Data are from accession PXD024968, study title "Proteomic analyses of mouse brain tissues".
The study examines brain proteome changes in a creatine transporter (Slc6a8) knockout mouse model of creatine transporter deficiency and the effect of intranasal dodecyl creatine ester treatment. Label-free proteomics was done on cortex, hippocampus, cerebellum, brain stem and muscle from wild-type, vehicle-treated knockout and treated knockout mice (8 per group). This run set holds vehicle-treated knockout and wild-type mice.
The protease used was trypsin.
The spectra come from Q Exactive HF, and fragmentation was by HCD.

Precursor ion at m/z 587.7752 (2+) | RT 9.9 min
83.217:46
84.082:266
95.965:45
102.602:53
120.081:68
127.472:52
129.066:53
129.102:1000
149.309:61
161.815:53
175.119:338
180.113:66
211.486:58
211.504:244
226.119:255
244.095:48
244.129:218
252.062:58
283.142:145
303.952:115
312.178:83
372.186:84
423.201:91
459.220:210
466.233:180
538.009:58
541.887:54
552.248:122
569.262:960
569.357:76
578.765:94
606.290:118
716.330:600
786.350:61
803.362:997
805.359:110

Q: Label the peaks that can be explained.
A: 175.119 (y1 +R), 312.178 (y2 +H), 569.262 (y4 +PC[Carbamidomethyl]), 716.330 (y5 +F), 803.362 (y6 +S), 466.233 (y7++ +K), 129.066 (b2 +AG), 244.095 (b3 +D), 372.186 (b4 +K), 459.220 (b5 +S), 606.290 (b6 +F), 578.765 (precursor-H2O++), 244.129 (int. DK), 84.082 (K-NH3 immonium), 120.081 (F immonium)

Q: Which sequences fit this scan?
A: {"AGDKSFPC[Carbamidomethyl]HR": "99%"}

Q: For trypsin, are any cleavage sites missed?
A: Uncut after K4; total 1.

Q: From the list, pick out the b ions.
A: b2, b3, b4, b5 and b6.

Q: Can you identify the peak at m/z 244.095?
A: Ion: b3. m/z: 244.095. Corresponds to the first 3 residues (AGD), charge 1+.